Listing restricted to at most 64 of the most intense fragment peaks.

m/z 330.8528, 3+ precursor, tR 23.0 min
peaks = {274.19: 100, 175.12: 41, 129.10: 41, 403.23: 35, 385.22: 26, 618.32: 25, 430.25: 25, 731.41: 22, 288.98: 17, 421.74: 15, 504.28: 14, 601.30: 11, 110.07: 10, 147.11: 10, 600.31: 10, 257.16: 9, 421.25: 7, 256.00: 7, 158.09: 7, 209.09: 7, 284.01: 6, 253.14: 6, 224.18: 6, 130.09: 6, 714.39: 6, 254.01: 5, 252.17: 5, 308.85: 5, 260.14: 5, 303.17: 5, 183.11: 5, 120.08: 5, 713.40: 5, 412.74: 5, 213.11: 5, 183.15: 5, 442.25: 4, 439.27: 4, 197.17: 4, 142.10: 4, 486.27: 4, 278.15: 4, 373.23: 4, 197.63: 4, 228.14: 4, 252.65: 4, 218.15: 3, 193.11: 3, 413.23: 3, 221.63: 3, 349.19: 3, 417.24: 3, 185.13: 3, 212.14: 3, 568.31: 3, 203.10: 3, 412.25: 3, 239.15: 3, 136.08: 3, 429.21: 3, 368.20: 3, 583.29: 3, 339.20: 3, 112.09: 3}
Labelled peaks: R-NH3 immonium = 112.09 | y1-NH3 = 158.09 | y1 = 175.12 | y3-H2O^2+ = 193.11 | internal LN = 228.14 | y4^2+ = 252.65 | y2-NH3 = 257.16 | b2 = 260.14 | y2 = 274.19 | b3 = 373.23 | y3-H2O = 385.22 | y3 = 403.23 | y7-H2O^2+ = 421.25 | y7-NH3^2+ = 421.74 | y7^2+ = 430.25 | y4-H2O = 486.27 | y4 = 504.28 | y5-H2O = 600.31 | y5-NH3 = 601.30 | y5 = 618.32 | y6-H2O = 713.40 | y6-NH3 = 714.39 | y6 = 731.41
Putative peptide: MKLNTEVR, 0.80 or MKINTEVR, 0.20
The I/L forms fit the peaks equally well.
Measured neutral mass: 989.537 Da

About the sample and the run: The sample under study is from Homo sapiens. Proteins were digested with trypsin. Fragmentation = HCD.